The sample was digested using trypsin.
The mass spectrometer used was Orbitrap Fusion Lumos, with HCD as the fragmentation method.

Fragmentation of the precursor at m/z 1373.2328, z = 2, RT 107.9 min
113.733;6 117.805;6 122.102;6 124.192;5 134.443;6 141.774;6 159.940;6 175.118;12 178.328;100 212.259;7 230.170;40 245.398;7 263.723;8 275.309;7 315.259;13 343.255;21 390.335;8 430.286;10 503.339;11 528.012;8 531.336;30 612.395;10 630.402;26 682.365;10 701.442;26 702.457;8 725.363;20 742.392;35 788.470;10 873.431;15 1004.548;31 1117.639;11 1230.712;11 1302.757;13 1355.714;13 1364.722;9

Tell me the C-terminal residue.
R (arginine).

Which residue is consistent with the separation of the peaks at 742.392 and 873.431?
The observed gap, 131.039, agrees with the residue mass of methionine (M), 131.040.

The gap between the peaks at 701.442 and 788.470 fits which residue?
The gap equals 87.028 and corresponds to serine (S), which has a residue mass of 87.032.

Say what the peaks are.
175.118 -> y1, 742.392 -> y6, 873.431 -> y7, 343.255 -> b1, 430.286 -> b2, 531.336 -> b3, 630.402 -> b4, 701.442 -> b5, 788.470 -> b6, 1004.548 -> b8, 1117.639 -> b9, 1230.712 -> b10, 725.363 -> y6-NH3, 612.395 -> b4-H2O, 315.259 -> a1, 503.339 -> a3, 1364.722 -> precursor-NH3++, 230.170 -> tag ion

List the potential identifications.
[+229.1629]-LSTVASTDILATVLEEMPPFPER, 0.99